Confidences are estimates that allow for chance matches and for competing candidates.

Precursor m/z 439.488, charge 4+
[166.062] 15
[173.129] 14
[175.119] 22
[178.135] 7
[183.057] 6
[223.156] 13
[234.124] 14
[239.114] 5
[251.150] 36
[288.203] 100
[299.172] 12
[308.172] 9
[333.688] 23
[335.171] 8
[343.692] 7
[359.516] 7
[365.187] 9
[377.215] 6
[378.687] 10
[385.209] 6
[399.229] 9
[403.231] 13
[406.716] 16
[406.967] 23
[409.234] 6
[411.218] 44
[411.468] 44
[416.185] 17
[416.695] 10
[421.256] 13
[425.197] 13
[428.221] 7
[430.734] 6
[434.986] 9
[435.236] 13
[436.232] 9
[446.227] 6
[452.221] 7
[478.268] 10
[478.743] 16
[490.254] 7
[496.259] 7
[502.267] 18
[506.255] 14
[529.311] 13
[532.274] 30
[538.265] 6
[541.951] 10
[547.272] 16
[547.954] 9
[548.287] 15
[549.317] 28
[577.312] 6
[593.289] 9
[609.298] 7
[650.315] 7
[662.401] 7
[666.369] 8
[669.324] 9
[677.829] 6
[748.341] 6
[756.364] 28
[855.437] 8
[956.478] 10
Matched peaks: 175.119 is y1, 288.203 is y2, 403.231 is y3, 532.274 is y4, 669.324 is y5, 335.171 is y5++, 756.364 is y6, 378.687 is y6++, 855.437 is y7, 428.221 is y7++, 956.478 is y8, 478.743 is y8++, 547.272 is y9++, 365.187 is y9+++, 421.256 is b3, 549.317 is b5, 662.401 is b6, 538.265 is y9-H2O++, 434.986 is prec-H2O++++, 435.236 is prec-NH3++++, 223.156 is internal LH-CO, 239.114 is internal HT, 251.150 is internal LH
Top candidate: (+42.01)-LHKGALHTVSHEDIR - 95%
Elemental formula: C76H123N25O23
Calculated mass: 1753.9224 Da
Explained intensity: 46%
Bonds covered: 11 of 14
Taxon: Homo sapiens
Neutral mass: 1753.923 Da
Residues whose order the peaks leave open: L1-K3, G4-A5

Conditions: Taxon: Homo sapiens. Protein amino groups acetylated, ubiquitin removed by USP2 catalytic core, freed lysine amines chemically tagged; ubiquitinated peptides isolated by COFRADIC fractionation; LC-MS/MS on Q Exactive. Experimental condition: run type: fraction series; strain: Jurkat; material: cell lysate; extract: ubiquitinated peptides (COFRADIC enrichment); method: Q Exactive. Protein digestion was performed with trypsin. Fragmentation = HCD.